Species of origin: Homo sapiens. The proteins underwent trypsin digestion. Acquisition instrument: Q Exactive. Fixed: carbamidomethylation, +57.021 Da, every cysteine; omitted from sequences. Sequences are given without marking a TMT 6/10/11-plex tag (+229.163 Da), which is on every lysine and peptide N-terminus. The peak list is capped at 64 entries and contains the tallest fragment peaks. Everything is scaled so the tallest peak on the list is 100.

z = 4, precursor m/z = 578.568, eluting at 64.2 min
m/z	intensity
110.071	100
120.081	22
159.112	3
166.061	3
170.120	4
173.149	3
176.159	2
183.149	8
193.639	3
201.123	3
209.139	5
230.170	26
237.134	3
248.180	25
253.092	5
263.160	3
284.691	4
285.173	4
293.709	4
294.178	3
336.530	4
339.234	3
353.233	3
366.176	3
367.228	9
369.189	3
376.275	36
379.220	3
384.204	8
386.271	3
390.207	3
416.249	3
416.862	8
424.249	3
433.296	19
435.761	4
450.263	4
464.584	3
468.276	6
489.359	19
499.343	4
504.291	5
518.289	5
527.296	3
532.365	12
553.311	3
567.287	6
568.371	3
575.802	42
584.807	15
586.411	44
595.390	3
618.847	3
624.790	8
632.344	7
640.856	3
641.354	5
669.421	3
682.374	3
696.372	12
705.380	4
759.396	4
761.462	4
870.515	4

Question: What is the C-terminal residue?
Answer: Lysine, written K.

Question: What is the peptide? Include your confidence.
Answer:
1) RIS[+79.9663]GCLHDIQVHPIK (prob. 99%)

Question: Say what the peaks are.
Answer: 376.275: y1 | 489.359: y2 | 586.411: y3 | 293.709: y3++ | 386.271: b1 | 193.639: b1++ | 624.790: b8++ | 416.862: b8+++ | 568.371: b3-H3PO4 | 284.691: b3-H3PO4++ | 518.289: b7-H3PO4++ | 575.802: b8-H3PO4++ | 632.344: b9-H3PO4++ | 696.372: b10-H3PO4++ | 209.139: int VH-CO | 237.134: int VH | 253.092: int HD | 366.176: int LHD | 110.071: immonium H | 230.170: cleaved tag